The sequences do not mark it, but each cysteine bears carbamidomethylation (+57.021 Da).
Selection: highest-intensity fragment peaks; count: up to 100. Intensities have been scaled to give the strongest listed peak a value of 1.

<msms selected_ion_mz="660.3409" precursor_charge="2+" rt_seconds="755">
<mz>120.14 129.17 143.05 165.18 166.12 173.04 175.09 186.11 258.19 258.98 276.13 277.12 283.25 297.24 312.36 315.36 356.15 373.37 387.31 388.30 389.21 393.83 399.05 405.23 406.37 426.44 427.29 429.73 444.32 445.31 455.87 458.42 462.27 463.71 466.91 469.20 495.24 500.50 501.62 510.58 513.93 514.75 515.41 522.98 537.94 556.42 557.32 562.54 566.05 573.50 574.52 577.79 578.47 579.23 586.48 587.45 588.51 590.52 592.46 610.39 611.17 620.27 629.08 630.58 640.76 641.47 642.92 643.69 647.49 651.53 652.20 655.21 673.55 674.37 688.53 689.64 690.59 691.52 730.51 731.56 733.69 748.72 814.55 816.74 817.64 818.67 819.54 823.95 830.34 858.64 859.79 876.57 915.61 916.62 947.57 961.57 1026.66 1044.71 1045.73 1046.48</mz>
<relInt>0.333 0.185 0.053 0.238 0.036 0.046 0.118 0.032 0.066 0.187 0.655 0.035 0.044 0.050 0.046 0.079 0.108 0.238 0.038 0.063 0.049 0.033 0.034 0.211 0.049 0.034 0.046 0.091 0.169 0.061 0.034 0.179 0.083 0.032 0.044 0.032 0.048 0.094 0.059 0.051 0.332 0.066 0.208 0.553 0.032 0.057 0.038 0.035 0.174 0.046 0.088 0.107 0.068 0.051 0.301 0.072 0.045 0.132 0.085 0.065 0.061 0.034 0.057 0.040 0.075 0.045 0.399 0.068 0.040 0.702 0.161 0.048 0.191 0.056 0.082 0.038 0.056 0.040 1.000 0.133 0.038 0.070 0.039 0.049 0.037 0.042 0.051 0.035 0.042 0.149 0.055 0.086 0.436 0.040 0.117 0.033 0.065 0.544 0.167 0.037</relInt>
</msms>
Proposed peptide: FQEGKGSAAAPTR
Assignment confidence: 99%
Modified residues: none
Molecular formula: C56H90N18O19
Explained intensity: 58%
Bond coverage: 9 of 12
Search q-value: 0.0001
Protein: Cell division coordinator CpoB (cpoB, A0A2N9AHW9)
Order not fixed by the main ion series: F1-Q2, P11-R13
Peaks accounted for: y3 = 373.37, y5 = 515.41, y6 = 586.48, y7 = 673.55, y8 = 730.51, y9 = 858.64, y10 = 915.61, y10++ = 458.42, y11 = 1044.71, b3 = 405.23, b4 = 462.27, b5 = 590.52, b6 = 647.49, b9 = 876.57, b10 = 947.57, y4-H2O = 426.44, b3-H2O = 387.31, b3-NH3 = 388.30, b2 or y2 = 276.13, b4-H2O or y4 = 444.32, y11-H2O++ or b11-H2O++ = 513.93, y11++ or b11++ = 522.98, parent-H2O++ = 651.53, b3 isotope = 406.37, y6 isotope = 587.45, y7 isotope = 674.37, y8 isotope = 731.56, y9 isotope = 859.79, y10 isotope = 916.62, y11 isotope = 1045.73

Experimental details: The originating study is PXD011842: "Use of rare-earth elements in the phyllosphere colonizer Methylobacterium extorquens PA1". The sample comes from Methylorubrum extorquens PA1. Experimental condition: strain: PA1; material: bacterial cells. The peptides result from digestion with trypsin. Instrument and fragmentation method: Orbitrap Fusion, HCD. Expect fragment mass errors of up to 0.5 m/z.